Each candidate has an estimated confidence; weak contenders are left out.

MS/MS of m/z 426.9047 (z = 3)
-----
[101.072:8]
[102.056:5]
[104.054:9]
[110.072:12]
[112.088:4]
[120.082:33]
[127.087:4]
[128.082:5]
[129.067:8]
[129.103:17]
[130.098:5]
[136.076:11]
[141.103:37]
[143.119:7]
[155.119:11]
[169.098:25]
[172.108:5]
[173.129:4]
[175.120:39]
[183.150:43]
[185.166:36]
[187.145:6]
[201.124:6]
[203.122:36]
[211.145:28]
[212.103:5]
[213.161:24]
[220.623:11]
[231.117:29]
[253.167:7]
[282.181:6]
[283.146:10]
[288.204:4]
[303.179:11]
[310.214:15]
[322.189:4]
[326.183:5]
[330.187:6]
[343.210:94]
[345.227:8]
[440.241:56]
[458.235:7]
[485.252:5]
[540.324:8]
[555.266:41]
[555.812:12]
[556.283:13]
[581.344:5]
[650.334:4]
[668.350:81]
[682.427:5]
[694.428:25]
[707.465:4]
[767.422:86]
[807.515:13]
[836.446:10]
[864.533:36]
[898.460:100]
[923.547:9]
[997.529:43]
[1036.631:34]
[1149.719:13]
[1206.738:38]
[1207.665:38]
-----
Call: APLVMVIDHQR (confidence 99%)
Elemental formula: C56H95N17O15S | Calculated mass: 1277.6914 Da | Error: +0.7 ppm | Cleavages seen: 10 of 10 | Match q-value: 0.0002 | Precursor neutral mass: 1277.692 Da | Order taken from the database: none
Ion assignments:
-----
[101.072:8] = Q immonium
[102.056:5] = ?
[104.054:9] = M immonium
[110.072:12] = H immonium
[112.088:4] = R-NH3 immonium
[120.082:33] = ?
[127.087:4] = ?
[128.082:5] = ?
[129.067:8] = ?
[129.103:17] = ?
[130.098:5] = ?
[136.076:11] = ?
[141.103:37] = a2
[143.119:7] = ?
[155.119:11] = ?
[169.098:25] = b2
[172.108:5] = ?
[173.129:4] = ?
[175.120:39] = y1
[183.150:43] = int. PL-CO
[185.166:36] = int. LV-CO
[187.145:6] = ?
[201.124:6] = ?
[203.122:36] = int. VM-CO
[211.145:28] = int. PL
[212.103:5] = ?
[213.161:24] = int. LV
[220.623:11] = y3 2+
[231.117:29] = int. VM
[253.167:7] = ?
[282.181:6] = b3
[283.146:10] = ?
[288.204:4] = ?
[303.179:11] = y2
[310.214:15] = int. PLV
[322.189:4] = ?
[326.183:5] = ?
[330.187:6] = int. VMV
[343.210:94] = ?
[345.227:8] = ?
[440.241:56] = y3
[458.235:7] = ?
[485.252:5] = ?
[540.324:8] = int. PLVMV
[555.266:41] = y4
[555.812:12] = y9 2+
[556.283:13] = ?
[581.344:5] = ?
[650.334:4] = y5-H2O
[668.350:81] = y5
[682.427:5] = ?
[694.428:25] = ?
[707.465:4] = ?
[767.422:86] = y6
[807.515:13] = ?
[836.446:10] = ?
[864.533:36] = ?
[898.460:100] = y7
[923.547:9] = ?
[997.529:43] = y8
[1036.631:34] = ?
[1149.719:13] = ?
[1206.738:38] = ?
[1207.665:38] = y10
-----

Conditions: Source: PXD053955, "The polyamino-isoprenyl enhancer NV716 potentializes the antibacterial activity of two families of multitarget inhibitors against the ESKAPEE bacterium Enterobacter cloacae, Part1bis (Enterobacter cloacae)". Species: Enterobacter cloacae. Conditions of this sample: strain: ATCC 23355; material: cell lysate; extract: streptavidin enrichment of click-labelled proteins. Proteins were digested with trypsin. Measured on Q Exactive Plus. Where isotope peaks gave a fragment's charge, it was converted to its singly charged m/z.